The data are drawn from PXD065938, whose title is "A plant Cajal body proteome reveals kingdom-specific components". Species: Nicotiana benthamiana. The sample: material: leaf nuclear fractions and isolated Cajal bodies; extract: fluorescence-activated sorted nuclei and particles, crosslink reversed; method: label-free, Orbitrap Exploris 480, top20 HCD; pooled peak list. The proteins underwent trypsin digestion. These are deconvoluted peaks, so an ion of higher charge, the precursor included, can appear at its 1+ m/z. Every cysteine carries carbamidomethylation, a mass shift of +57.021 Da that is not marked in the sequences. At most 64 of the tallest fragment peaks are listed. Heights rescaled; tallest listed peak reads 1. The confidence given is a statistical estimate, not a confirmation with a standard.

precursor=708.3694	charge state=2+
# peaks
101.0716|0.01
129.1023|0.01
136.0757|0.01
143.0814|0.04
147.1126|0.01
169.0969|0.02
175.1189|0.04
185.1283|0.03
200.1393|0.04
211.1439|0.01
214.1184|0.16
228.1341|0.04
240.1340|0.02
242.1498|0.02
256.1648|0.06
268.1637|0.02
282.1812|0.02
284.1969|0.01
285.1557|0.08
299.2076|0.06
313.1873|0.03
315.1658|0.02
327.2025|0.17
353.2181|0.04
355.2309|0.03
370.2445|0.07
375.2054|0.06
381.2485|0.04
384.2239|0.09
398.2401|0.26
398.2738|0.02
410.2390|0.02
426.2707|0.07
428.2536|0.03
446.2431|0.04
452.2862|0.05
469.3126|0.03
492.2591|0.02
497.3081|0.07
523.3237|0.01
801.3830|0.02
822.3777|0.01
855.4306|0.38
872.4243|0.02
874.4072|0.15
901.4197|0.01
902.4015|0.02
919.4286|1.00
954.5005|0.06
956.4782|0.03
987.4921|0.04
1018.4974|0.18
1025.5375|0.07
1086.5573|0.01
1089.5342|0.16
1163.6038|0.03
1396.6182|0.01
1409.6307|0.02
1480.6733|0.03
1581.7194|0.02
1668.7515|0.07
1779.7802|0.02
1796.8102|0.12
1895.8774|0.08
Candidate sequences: {"AAALAVPTNDM(+15.99)AVR": "confident"}
PTMs: oxidation on M11
Formula: C59H102N18O20S
Calculated monoisotopic mass: 1414.7238 Da
Error: +0.3 ppm
Share of listed intensity explained: 67%
Backbone bonds with an ion: 8 of 13
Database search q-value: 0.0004
Order not shown by the fragments: T8-D10, M11-V13
Identified fragments: 919.4286 y8, 855.4306 y8-CH4SO, 398.2401 b5, 1018.4974 y9, 327.2025 b4, 214.1184 b3, 1089.5342 y10, 370.2445 a5, 1025.5375 y10-CH4SO, 497.3081 b6, 954.5005 y9-CH4SO, 256.1648 internal-AAL, 299.2076 a4, 381.2485 internal-LAVP, 143.0814 b2, 175.1189 y1, 355.2309 internal-ALAV, 469.3126 a6, 185.1283 internal-AL, 902.4015 y8-NH3, 492.2591 y4, 268.1637 internal-AVP, 901.4197 y8-H2O, 822.3777 y7, 284.1969 internal-LAV